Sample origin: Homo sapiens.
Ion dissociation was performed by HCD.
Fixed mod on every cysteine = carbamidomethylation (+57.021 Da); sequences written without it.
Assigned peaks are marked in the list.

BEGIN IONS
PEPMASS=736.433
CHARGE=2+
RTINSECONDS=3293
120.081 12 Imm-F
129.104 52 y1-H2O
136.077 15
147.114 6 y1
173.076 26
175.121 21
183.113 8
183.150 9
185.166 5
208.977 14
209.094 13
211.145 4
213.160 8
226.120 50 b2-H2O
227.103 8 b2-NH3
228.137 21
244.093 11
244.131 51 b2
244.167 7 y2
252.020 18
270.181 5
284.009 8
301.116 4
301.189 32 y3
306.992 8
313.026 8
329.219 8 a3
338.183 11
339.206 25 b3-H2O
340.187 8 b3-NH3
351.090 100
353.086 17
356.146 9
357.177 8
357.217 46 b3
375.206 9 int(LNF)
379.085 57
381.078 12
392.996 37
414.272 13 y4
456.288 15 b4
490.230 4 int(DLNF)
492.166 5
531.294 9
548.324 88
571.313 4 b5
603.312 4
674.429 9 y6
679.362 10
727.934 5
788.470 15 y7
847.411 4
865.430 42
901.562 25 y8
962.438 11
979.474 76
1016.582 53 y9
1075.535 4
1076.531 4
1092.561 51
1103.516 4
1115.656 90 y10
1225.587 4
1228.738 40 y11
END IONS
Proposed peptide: DKIVDLNFLIGPK, near certain
Explained intensity: 43%
Protein's organism: Homo sapiens
Order not shown by the fragments: D1-K2, F8-L9